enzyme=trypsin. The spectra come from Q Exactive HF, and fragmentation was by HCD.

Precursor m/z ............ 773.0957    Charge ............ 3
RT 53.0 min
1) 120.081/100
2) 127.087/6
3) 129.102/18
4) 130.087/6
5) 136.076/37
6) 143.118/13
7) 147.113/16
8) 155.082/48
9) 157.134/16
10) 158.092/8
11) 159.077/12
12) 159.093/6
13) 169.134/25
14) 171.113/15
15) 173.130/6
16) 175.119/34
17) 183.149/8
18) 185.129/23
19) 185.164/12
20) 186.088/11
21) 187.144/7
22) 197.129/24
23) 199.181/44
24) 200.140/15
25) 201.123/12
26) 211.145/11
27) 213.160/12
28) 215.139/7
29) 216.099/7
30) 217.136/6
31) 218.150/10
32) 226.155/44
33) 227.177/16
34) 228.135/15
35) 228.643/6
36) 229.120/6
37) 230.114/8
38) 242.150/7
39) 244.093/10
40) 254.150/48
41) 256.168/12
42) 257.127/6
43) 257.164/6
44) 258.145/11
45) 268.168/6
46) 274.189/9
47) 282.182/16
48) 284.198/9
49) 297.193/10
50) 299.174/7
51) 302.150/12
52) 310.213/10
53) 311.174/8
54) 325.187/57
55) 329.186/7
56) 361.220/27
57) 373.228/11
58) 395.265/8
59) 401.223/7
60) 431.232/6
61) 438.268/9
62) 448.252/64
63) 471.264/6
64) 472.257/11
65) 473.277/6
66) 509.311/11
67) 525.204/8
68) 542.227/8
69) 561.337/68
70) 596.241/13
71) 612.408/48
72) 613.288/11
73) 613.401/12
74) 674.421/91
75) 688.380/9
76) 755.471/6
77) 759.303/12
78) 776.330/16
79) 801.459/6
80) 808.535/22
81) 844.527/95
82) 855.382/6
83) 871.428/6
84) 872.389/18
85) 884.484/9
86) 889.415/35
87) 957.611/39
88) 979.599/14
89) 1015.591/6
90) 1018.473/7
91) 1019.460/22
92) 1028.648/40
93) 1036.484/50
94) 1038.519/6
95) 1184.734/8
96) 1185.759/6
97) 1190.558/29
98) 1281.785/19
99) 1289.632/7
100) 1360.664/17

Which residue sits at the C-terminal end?
R, that is, arginine.

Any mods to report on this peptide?
Nope.

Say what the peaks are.
120.08 (F immonium), 127.09 (internal PG-CO), 136.08 (Y immonium), 143.12 (internal VA-CO), 155.08 (internal PG), 157.13 (internal AL-CO), 158.09 (y1-NH3), 171.11 (internal VA), 173.13 (internal LS-CO), 175.12 (y1), 185.13 (internal AL), 185.16 (internal VI-CO), 186.09 (internal GQ), 199.18 (internal IL-CO), 201.12 (internal LS), 213.16 (internal VI), 227.18 (internal IL), 228.14 (internal GVA), 254.15 (internal PGV), 256.17 (internal ALA), 257.13 (b3), 257.16 (y2-NH3), 274.19 (y2), 284.20 (internal VAL), 302.15 (internal FPG), 325.19 (internal PGVA), 361.22 (y3), 431.23 (y4-NH3), 438.27 (internal PGVAL), 448.25 (y4), 509.31 (internal PGVALA), 525.20 (b6-NH3), 542.23 (b6), 561.34 (y5), 596.24 (b7-NH3), 674.42 (y6), 755.47 (y7-H2O), 759.30 (b8-NH3), 776.33 (b8), 844.53 (y8), 872.39 (b9-NH3), 889.42 (b9), 957.61 (y9), 1018.47 (b10-H2O), 1019.46 (b10-NH3), 1028.65 (y10), 1036.48 (b10), 1184.73 (y12), 1190.56 (b12), 1281.79 (y13), 1289.63 (b13), 1360.66 (b14)

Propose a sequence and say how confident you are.
* AGQGNNAYIFPGVALAVILSSVR, probability 99%

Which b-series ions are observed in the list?
b3, b6, b8, b9, b10, b12, b13 and b14.